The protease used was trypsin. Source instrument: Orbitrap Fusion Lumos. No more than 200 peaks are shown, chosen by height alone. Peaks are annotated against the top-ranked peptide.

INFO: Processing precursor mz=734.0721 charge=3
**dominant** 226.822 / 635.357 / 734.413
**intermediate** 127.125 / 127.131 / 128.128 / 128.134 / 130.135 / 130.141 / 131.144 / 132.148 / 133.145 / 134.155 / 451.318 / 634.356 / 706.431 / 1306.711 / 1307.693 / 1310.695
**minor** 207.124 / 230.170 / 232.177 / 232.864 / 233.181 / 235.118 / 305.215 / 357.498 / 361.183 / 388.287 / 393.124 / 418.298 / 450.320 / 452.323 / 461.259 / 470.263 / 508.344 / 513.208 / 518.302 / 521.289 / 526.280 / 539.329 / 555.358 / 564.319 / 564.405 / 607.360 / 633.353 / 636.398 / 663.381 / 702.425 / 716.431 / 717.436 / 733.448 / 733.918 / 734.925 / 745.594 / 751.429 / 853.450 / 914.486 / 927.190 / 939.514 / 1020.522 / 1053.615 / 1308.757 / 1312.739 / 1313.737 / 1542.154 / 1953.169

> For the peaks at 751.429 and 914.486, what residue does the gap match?
A residue mass of 163.063, that of tyrosine (Y), matches the observed gap of 163.057.

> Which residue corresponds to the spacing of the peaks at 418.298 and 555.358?
The difference is 137.060, which corresponds to histidine (H), residue mass 137.059.

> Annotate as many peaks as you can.
y1 +K[TMTpro]: 451.318
y2 +G: 508.344
y4 +AG: 636.398
y5 +D: 751.429
y6 +Y: 914.486
y7 2+ +H: 526.280
b1 +[TMTpro]-L: 418.298
b2 +H: 555.358
b6: 939.514
b6 2+: 470.263
b6-H2O 2+: 461.259
tag ion: 305.215
reporter: 127.125
reporter: 127.131
reporter: 128.128
reporter: 128.134
reporter: 130.135
reporter: 130.141
reporter: 131.144
reporter: 132.148
reporter: 133.145
reporter: 134.155
y1 isotope: 452.323

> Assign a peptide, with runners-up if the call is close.
[TMTpro]-LHPDATLPHYDAGGK[TMTpro], near certain, 99%

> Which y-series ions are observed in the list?
y1, y2, y4, y5, y6 and y7.